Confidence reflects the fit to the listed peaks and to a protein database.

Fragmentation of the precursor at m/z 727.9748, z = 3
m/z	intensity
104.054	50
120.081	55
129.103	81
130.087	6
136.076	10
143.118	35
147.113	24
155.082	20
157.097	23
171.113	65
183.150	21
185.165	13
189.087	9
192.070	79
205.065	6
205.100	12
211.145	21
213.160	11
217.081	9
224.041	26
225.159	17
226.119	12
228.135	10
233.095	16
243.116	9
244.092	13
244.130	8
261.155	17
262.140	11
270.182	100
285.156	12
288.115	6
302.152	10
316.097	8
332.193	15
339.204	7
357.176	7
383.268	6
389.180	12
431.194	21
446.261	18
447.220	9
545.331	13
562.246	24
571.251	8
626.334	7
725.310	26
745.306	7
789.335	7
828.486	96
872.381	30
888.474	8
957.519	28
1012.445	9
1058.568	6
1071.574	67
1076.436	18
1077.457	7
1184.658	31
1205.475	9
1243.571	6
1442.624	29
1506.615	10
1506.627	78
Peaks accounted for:
147.113  y(1)
261.155  y(2)
332.193  y(3)
447.220  y(4)
562.246  y(5)
725.310  y(6)
872.381  y(7)
1076.436  y(9)
1205.475  y(10)
1506.615  y(13)
789.335  y(14)^2
157.097  b(2)
130.087  y(1)-17
244.130  y(2)-17
1442.624  y(13)-64
745.306  y(13)-17^2
129.103  a(2)
226.119  internal-APG
302.152  internal-PGF
431.194  internal-PGFE
104.054  imm. M
120.081  imm. F
136.076  imm. Y
Call: GVMTSEAPGFEGM(ox)FYDDANK
How sure: 99%
Not ruled out: none found
Mods: oxidation on M13 | Chemical formula: C94H136N22O34S2 | Monoisotopic mass: 2180.9031 Da | Precursor error: -0.2 ppm | Backbone bonds with an ion: 12 of 19 | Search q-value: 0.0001 | From protein: Isoleucine--tRNA ligase (ileS, Q45477) | Neutral mass: 2180.903 Da

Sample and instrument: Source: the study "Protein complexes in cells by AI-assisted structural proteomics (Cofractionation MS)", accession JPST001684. Organism(s): Bacillus subtilis subsp. subtilis str. 168. Sample conditions: strain: 168. The protein sample was treated with trypsin for digestion. Which instrument? Q Exactive.